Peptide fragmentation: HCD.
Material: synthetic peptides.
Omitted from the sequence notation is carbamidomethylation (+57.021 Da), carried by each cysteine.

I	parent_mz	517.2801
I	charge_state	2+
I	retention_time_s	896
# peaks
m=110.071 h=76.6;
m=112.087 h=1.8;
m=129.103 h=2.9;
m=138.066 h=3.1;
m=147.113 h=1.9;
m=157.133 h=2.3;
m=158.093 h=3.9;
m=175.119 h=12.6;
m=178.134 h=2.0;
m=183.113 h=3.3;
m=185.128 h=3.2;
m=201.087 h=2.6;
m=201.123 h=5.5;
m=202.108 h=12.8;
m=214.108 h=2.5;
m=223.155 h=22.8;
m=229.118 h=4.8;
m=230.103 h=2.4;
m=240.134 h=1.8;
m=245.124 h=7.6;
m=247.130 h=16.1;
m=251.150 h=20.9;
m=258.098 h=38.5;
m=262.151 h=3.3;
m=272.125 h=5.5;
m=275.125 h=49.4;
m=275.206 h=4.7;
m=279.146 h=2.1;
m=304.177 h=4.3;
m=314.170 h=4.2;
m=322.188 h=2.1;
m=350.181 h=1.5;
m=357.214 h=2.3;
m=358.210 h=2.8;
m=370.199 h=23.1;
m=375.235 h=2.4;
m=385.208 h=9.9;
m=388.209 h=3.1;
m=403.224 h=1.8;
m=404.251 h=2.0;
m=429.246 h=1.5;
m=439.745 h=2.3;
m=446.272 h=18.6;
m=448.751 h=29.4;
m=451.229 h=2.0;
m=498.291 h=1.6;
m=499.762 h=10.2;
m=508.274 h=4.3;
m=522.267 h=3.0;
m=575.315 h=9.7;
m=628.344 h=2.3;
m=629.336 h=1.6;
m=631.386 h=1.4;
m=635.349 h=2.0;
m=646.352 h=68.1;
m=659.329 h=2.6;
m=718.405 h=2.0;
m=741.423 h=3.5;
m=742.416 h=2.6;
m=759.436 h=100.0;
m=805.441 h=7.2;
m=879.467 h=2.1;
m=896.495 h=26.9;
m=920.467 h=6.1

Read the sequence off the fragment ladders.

The 2+ precursor at m/z 517.2801 corresponds to a neutral mass of 1032.546 Da.

Take water plus a proton (19.018) as the start and read the y series from the C-terminus:
y1 175.119: +156.101 = R
y2 262.151: +87.032 = S
y3 375.235: +113.084 = L/I
y4 446.272: +71.037 = A
y5 575.315: +129.043 = E
y6 646.352: +71.037 = A
y7 759.436: +113.084 = L/I
y8 896.495: +137.059 = H
Mass difference, last y ion to MH+: 137.06 = H

Starting from a proton (1.007), the b series reads from the N-terminus:
b2 275.125: +274.118 = maybe H + H
b3 388.209: +113.084 = L/I
b 659.329: +271.120 = a gap that could be D + R
From: last b ion; to: whole peptide (MH+ - H2O); difference: 356.21 = an unassigned stretch

It matches HHLAEAISR, which is 1032.546 Da by calculation. Telling L from I takes more than these masses.

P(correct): 99%
Peak assignments: 110.071 is imm H; 112.087 is imm R-NH3; 157.133 is internal-LA-CO; 158.093 is y1-NH3; 175.119 is y1; 183.113 is internal-IS-H2O; 185.128 is internal-LA; 201.087 is internal-AE; 201.123 is internal-IS; 223.155 is internal-HL-CO; 245.124 is y2-NH3; 247.130 is a2; 251.150 is internal-HL; 262.151 is y2; 272.125 is internal-AEA; 275.125 is b2; 314.170 is internal-LAE; 322.188 is internal-HLA; 358.210 is y3-NH3; 370.199 is b3-H2O; 375.235 is y3; 385.208 is internal-LAEA; 388.209 is b3; 429.246 is y4-NH3; 439.745 is y8-H2O 2+; 446.272 is y4; 448.751 is y8 2+; 451.229 is internal-HLAE; 508.274 is precursor-H2O 2+; 575.315 is y5; 628.344 is y6-H2O; 646.352 is y6; 659.329 is b6; 741.423 is y7-H2O; 742.416 is y7-NH3; 759.436 is y7; 879.467 is y8-NH3; 896.495 is y8